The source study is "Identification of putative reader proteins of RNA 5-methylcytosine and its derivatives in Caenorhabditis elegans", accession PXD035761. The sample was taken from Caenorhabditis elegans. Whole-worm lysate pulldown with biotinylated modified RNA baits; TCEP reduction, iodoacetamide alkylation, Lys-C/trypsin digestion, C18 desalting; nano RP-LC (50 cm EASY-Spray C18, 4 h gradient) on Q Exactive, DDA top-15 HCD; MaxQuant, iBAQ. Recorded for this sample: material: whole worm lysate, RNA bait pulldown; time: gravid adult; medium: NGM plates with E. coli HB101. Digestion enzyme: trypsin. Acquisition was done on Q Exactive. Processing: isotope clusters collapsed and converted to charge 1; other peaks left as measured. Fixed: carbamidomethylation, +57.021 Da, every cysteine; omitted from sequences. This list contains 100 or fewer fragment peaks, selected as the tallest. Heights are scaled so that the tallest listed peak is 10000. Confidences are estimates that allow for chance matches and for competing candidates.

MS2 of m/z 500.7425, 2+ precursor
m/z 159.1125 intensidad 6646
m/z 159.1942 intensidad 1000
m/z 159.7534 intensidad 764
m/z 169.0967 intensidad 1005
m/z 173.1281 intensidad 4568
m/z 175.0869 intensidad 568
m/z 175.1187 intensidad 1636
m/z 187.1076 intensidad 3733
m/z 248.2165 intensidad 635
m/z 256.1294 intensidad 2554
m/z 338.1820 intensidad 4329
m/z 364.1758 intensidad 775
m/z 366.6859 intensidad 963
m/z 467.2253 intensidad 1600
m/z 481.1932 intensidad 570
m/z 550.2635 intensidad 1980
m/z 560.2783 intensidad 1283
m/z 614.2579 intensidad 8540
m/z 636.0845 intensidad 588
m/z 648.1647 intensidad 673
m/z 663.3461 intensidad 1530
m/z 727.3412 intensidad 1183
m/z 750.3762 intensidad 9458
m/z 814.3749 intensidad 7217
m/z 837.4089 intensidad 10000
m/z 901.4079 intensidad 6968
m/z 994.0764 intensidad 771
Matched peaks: y(1) +R 175.12, y(2) +Y 338.18, y(3) +E 467.23, y(4) +M[+15.9949] 614.26, y(5) +L 727.34, y(5)^2 364.18, y(6) +S 814.37, y(7) +S 901.41, b(2) +VS 187.11, y(4)-CH4SO 550.26, y(5)-CH4SO 663.35, y(6)-CH4SO 750.38, y(7)-CH4SO 837.41, b(2)-H2O 169.10, b(3)-H2O 256.13, a(2) 159.11
Interpretation: VSSLM[+15.9949]EYR (near certain)
Mods: oxidation on M5; Formula: C42H69N11O15S; Precursor error: +0.9 ppm; Backbone bonds with an ion: 7 of 7; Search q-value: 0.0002; From protein: Nucleolar protein 56 (nol-56, Q21276); Taxon: Caenorhabditis elegans; Order not shown by the fragments: none